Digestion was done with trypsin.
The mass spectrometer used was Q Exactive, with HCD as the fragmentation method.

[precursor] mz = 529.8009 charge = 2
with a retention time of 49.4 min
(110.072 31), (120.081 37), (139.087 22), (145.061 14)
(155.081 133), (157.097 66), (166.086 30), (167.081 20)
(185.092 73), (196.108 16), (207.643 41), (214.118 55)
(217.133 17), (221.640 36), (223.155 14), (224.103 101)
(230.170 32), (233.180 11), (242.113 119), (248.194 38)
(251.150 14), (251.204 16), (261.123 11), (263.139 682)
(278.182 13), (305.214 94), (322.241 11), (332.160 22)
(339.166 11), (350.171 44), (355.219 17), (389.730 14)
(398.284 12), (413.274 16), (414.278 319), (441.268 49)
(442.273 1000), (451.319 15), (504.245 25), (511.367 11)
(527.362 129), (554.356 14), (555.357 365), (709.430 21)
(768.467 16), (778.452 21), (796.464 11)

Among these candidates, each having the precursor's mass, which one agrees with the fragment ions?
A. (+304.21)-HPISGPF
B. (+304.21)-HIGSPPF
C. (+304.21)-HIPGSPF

C - (+304.21)-HIPGSPF. The counts of b and y ions that match are 4 for A, 6 for B and 9 for C.

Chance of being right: 95%
Peak identities: 442.27 = b1; 263.14 = y2; 555.36 = b2; 414.28 = a1; 155.08 = PG internal; 527.36 = a2; 242.11 = PGS internal; 224.10 = PGS-18 internal; 305.21 = cleaved tag; 185.09 = SP internal; 157.10 = SP-28 internal; 350.17 = y3; 120.08 = imm(F); 110.07 = imm(H); 166.09 = y1; 504.25 = y5; 332.16 = y3-18; 709.43 = b4; 778.45 = b5-18; 167.08 = SP-18 internal; 355.22 = b4^2; 768.47 = a5; 145.06 = GS internal; 389.73 = b5-18^2; 796.46 = b5; 339.17 = PGSP internal